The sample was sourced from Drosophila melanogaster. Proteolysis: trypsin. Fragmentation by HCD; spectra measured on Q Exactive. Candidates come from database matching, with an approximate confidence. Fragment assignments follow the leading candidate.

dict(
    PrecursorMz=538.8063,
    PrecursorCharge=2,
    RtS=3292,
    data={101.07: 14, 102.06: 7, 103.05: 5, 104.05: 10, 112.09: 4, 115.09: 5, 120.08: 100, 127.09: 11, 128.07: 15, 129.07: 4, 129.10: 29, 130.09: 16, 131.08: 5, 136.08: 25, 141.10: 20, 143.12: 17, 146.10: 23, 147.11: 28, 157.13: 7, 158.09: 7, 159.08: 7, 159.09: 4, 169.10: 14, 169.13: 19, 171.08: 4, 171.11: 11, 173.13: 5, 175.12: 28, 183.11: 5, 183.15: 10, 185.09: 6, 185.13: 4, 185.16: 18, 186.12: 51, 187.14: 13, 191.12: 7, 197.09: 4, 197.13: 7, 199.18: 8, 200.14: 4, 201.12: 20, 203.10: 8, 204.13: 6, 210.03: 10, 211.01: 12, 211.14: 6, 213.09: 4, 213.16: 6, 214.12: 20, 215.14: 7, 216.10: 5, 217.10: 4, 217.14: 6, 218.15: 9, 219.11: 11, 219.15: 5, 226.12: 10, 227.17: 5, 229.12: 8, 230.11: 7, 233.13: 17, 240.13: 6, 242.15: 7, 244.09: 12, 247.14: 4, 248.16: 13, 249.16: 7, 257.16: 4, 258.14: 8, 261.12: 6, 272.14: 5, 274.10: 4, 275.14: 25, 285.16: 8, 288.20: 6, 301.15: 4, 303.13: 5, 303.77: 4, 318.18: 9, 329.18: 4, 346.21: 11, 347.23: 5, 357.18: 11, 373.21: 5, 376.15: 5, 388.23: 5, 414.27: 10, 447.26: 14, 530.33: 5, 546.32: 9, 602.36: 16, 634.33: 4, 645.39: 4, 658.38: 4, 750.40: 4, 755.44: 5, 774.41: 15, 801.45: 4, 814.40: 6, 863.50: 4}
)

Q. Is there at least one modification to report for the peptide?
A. The answer is no.

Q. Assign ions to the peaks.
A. 120.08 immonium F, 129.10 y(1)-H2O, 130.09 y(1)-NH3, 147.11 y(1), 186.12 a(2), 197.09 b(2)-NH3, 200.14 y(2)-H2O, 201.12 y(2)-NH3, 214.12 b(2), 218.15 y(2), 230.11 internal TGA, 240.13 internal VTG-H2O, 257.16 a(3), 258.14 internal VTG, 285.16 b(3), 301.15 internal TGAA, 318.18 internal VAF, 329.18 y(4)-NH3, 346.21 y(4), 447.26 y(5), 546.32 y(6), 645.39 y(7), 863.50 y(9)

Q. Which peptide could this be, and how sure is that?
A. NVAFVVTGAAK (high, 99%)

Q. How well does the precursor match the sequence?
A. From the calculated m/z, 538.8086, an error of -4.2 ppm follows.